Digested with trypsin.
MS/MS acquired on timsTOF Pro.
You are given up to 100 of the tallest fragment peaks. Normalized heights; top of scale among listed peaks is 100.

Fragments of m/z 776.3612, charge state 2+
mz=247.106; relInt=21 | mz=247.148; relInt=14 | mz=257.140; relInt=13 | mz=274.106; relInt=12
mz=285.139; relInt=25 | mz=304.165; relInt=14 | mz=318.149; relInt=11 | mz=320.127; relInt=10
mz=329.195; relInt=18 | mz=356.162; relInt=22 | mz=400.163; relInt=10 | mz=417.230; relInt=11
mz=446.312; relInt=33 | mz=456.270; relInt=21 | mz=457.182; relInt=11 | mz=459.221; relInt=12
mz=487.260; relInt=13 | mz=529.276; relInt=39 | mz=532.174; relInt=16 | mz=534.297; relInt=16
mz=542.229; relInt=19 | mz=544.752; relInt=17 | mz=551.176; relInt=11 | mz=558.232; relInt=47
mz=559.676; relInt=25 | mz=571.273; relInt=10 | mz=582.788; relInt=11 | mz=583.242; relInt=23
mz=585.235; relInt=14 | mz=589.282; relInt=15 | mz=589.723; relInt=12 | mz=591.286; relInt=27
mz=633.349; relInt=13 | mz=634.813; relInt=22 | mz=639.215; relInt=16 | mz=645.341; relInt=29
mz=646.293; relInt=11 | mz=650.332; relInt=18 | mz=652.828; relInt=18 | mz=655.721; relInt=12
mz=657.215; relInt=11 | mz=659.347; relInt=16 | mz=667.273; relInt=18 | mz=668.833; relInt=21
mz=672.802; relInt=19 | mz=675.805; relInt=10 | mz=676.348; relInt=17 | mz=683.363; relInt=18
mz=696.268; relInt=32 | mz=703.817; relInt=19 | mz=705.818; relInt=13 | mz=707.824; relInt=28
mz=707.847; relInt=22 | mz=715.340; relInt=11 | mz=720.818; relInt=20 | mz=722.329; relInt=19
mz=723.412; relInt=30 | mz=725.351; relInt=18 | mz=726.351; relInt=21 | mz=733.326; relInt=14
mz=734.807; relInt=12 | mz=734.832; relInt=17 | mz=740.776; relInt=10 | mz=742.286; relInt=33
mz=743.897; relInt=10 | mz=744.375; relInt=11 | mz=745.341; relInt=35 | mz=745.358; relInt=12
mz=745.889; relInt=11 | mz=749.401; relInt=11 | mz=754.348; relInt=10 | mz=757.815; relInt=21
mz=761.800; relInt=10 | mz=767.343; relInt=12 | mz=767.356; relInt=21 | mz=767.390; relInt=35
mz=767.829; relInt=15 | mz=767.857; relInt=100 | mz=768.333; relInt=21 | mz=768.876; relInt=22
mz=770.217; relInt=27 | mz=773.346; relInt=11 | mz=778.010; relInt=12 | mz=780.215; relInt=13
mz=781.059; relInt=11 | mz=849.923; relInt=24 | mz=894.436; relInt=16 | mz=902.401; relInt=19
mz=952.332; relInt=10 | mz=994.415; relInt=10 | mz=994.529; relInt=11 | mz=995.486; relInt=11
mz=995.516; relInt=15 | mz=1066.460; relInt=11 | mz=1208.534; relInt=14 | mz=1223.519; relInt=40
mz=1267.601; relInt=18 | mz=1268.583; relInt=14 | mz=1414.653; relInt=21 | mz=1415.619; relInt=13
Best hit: HFDGTTGSVYASPGR
Confidence in the match: confident
Lower-ranked matches: none close
Elemental formula: C67H98N20O23 | Calculated monoisotopic mass: 1550.7114 Da | Precursor mass error: -2.3 ppm | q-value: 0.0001 | Observed mass: 1550.708 Da
Marked peaks: 257.14 a2 | 274.11 int DGT | 285.14 b2 | 320.13 int FDG | 329.20 y3 | 400.16 b3 | 457.18 b4 | 487.26 y5 | 558.23 b5 | 650.33 y6 | 707.82 y14++ | 749.40 y7 | 767.36 precursor-H2O++ | 767.86 precursor-NH3++ | 902.40 b9 | 1223.52 b12 | 1267.60 y13 | 1414.65 y14